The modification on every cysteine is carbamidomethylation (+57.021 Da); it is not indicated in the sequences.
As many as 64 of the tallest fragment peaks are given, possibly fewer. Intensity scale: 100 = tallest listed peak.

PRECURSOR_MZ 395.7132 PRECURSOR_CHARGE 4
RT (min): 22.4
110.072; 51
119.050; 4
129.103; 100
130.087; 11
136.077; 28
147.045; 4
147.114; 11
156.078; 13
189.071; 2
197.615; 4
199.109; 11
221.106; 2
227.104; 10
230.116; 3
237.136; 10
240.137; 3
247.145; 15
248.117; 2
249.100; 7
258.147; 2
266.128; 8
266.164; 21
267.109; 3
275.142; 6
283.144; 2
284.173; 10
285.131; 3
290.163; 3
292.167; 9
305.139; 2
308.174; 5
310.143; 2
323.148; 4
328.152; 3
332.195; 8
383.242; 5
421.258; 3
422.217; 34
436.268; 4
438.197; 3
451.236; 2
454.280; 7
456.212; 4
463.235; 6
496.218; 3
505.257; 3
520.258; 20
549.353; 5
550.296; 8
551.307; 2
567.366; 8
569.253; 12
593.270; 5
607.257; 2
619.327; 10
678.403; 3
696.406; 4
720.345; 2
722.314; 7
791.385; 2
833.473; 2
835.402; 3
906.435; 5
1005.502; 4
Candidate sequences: {"YKPETQHELAVHK": 0.99}
PTMs: none
Chemical formula: C71H110N20O21
Theoretical neutral mass: 1578.8154 Da
Precursor error: +5.2 ppm
Explained intensity: 56%
Backbone bonds with an ion: 8 of 12
Precursor neutral mass: 1578.824 Da
Annotated peaks: 147.114 [y1], 284.173 [y2], 383.242 [y3], 454.280 [y4], 567.366 [y5], 696.406 [y6], 833.473 [y7], 292.167 [b2], 129.103 [y1-H2O], 130.087 [y1-NH3], 266.164 [y2-H2O], 436.268 [y4-H2O], 678.403 [y6-H2O], 275.142 [b2-NH3], 308.174 [int AVH], 310.143 [int PET-H2O], 328.152 [int PET], 421.258 [int LAVH], 451.236 [int HELA], 456.212 [int PETQ], 496.218 [int ETQH], 593.270 [int PETQH], 722.314 [int PETQHE], 110.072 [Imm-H], 136.077 [Imm-Y]

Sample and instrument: Source organism: Homo sapiens. Proteins were proteolysed with trypsin. Peptides were fragmented with HCD.